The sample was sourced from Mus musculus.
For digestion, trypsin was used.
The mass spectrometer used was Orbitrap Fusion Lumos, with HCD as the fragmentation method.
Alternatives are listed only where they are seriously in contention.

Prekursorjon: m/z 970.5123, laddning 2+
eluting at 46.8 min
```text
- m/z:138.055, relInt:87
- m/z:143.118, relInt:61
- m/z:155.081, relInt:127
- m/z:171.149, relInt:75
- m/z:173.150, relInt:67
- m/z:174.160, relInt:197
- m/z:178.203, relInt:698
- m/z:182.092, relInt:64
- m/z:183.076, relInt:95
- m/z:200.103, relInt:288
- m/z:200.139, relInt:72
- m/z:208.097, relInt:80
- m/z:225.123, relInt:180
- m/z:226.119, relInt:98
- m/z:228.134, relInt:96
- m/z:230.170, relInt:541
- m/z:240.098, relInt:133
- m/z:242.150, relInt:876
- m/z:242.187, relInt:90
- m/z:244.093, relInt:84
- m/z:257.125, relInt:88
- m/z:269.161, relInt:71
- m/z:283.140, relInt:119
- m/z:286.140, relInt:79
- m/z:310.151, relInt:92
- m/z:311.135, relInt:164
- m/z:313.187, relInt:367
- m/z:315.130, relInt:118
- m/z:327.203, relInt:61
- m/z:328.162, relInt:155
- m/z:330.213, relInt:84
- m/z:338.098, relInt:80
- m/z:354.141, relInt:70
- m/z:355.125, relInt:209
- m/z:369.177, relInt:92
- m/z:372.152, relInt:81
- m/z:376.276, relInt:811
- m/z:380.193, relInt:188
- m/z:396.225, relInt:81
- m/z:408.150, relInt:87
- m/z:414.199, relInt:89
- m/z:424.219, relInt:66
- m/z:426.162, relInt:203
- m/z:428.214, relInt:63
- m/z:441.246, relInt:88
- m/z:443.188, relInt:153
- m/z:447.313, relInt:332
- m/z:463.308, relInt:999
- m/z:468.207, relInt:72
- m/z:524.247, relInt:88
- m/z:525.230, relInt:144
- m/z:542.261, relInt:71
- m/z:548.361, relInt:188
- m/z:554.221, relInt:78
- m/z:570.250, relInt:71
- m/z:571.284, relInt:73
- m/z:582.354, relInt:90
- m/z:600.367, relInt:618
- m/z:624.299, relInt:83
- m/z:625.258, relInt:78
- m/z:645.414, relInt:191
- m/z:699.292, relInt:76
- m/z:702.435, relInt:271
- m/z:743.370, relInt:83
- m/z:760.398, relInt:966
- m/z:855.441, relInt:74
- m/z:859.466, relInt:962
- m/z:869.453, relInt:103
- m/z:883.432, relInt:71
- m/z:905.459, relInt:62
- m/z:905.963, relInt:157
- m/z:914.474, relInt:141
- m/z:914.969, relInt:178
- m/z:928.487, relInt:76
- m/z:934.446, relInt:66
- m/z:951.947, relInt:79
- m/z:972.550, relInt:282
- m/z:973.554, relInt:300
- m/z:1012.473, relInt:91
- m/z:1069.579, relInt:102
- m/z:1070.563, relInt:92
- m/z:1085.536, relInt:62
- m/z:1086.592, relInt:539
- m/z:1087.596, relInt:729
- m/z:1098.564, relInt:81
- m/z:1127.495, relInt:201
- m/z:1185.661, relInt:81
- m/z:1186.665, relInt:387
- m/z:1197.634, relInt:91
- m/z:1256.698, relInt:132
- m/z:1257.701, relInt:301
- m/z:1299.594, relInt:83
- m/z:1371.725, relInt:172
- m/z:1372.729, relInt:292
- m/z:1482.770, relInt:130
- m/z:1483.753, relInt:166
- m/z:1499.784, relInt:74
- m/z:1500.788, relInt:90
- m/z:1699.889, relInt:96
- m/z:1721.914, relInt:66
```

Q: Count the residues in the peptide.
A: It has 15 residues.

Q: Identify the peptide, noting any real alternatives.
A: LQAQQDAVNIVC(cam)HSK(tmt)
Confidence: very high, 99%

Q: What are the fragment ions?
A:
- 376.28: y1
- 463.31: y2
- 600.37: y3
- 760.40: y4
- 859.47: y5
- 972.55: y6
- 1086.59: y7
- 1185.66: y8
- 1256.70: y9
- 1371.73: y10
- 1499.78: y11
- 242.15: b2
- 313.19: b3
- 441.25: b4
- 582.35: y3-H2O
- 743.37: y4-NH3
- 1482.77: y11-NH3
- 905.46: y14-NH3++
- 225.12: b2-NH3
- 424.22: b4-NH3
- 200.10: int QA
- 200.14: int NI-CO
- 228.13: int NI
- 244.09: int QD
- 257.13: int QQ
- 286.14: int DAV
- 315.13: int QDA
- 327.20: int VNI
- 328.16: int QAQ
- 372.15: int QQD
- 414.20: int QDAV
- 443.19: int AQQD
- 230.17: whole tag
- 973.55: y6 M+1
- 1087.60: y7 M+1
- 1500.79: y11 M+1

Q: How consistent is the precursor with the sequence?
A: With a calculated m/z of 970.5147, the error comes to -2.5 ppm.